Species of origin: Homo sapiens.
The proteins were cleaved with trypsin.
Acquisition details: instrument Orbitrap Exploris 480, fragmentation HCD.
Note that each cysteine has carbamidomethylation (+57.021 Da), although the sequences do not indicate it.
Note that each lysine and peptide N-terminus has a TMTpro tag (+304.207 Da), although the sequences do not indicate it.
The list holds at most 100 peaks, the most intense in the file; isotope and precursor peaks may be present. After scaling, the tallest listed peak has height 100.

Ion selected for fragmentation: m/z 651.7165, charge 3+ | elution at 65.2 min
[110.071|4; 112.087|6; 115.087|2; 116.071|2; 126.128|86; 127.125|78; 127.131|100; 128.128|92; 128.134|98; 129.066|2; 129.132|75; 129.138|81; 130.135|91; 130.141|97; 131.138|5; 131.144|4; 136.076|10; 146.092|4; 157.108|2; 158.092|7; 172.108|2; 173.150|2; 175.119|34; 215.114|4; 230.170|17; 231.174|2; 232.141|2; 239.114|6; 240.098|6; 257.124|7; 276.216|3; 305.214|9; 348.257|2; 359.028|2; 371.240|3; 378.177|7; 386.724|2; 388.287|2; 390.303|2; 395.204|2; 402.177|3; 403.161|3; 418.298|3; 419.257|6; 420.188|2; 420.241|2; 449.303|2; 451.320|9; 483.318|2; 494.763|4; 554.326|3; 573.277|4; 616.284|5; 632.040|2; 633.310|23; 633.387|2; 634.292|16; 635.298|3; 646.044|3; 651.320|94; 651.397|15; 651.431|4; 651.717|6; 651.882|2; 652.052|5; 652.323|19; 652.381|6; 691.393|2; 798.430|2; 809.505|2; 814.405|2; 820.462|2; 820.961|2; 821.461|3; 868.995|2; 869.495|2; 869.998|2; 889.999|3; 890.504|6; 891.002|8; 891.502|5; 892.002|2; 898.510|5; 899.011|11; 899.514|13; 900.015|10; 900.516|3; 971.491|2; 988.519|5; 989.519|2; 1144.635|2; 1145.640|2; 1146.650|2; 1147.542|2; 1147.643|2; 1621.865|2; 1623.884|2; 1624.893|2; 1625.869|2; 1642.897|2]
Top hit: LKDSEAELQRR (confidence 0.95)
Chemical formula: C71[13C]14H147N21[15N]4O26
Precursor error: -1.2 ppm
Backbone bonds with an ion: 5 of 10
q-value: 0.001
Source protein: Septin-7 (SEPTIN7, Q16181)
Protein's organism: Homo sapiens
Observed mass: 1952.128 Da
Order not fixed by the main ion series: K2-D3, S4-E5, A6-E7, L8-R10
Identified fragments:
175.12,y1
386.72,y6++
988.52,y8
494.76,y8++
418.30,b1
483.32,b3++
691.39,b7++
157.11,y1-H2O
158.09,y1-NH3
971.49,y8-NH3
390.30,a1
646.04,p-NH3+++
651.72,p+++
112.09,Imm-R-NH3
305.21,tag ion
126.13,tag reporter
127.13,tag reporter
127.13,tag reporter
128.13,tag reporter
128.13,tag reporter
129.13,tag reporter
129.14,tag reporter
130.14,tag reporter
130.14,tag reporter
131.14,tag reporter
131.14,tag reporter
652.05,p+++ isotope
652.38,p+++ 2nd isotope
989.52,y8 isotope